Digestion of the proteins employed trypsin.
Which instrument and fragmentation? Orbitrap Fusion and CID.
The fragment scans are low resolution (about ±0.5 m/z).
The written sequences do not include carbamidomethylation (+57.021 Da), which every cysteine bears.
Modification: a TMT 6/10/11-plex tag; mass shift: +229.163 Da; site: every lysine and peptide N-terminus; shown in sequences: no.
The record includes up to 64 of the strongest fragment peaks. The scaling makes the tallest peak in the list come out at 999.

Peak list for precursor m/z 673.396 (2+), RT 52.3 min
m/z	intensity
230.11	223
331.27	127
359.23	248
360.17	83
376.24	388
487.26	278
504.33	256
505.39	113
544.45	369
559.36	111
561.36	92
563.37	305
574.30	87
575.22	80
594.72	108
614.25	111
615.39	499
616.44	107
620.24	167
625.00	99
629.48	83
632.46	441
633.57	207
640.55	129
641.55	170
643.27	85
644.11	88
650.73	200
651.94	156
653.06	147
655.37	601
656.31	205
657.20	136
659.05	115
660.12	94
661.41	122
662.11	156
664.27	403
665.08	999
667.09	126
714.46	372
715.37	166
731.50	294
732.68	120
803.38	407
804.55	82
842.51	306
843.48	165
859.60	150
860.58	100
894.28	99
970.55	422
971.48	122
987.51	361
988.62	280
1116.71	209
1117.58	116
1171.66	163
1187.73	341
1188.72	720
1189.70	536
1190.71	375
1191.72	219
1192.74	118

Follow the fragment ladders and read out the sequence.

The neutral mass is 1344.777 Da for the 2+ precursor at m/z 673.396.

Starting from water plus a proton (19.018), the y series reads from the C-terminus:
y1 376.24: +357.22 = K(+229.16)
y2 504.33: +128.09 = Q
y3 632.46: +128.13 = Q
y4 731.50: +99.04 = V
y5 859.60: +128.10 = Q
y6 987.51: +127.91 = Q
Delta (MH+ - last y): 358.27 = E with the terminal +229.16

Series: b; read from: N-terminus; start: a proton (1.007):
b1 359.23: +358.22 = E with the terminal +229.16
b2 487.26: +128.03 = Q
b3 615.39: +128.13 = Q
b4 714.46: +99.07 = V
b5 842.51: +128.05 = Q
b6 970.55: +128.04 = Q
From the final b ion to the full peptide (MH+, water subtracted): 357.22 = K(+229.16)

Peptide: EQQVQQK | calculated mass: 1344.777 Da.

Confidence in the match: confident, 99%
Peak annotations: y(1) +K (376.24); y(2) +Q (504.33); y(3) +Q (632.46); y(4) +V (731.50); y(5) +Q (859.60); y(6) +Q (987.51); b(1) +E (359.23); b(2) +Q (487.26); b(3) +Q (615.39); b(4) +V (714.46); b(5) +Q (842.51); b(6) +Q (970.55); a(1) (331.27); prec-H2O++ (664.27); b(1) M+1 (360.17); y(2) M+1 (505.39); b(3) M+1 (616.44); y(3) M+1 (633.57); b(4) M+1 (715.37); y(4) M+1 (732.68); b(5) M+1 (843.48); y(5) M+1 (860.58); b(6) M+1 (971.48); y(6) M+1 (988.62)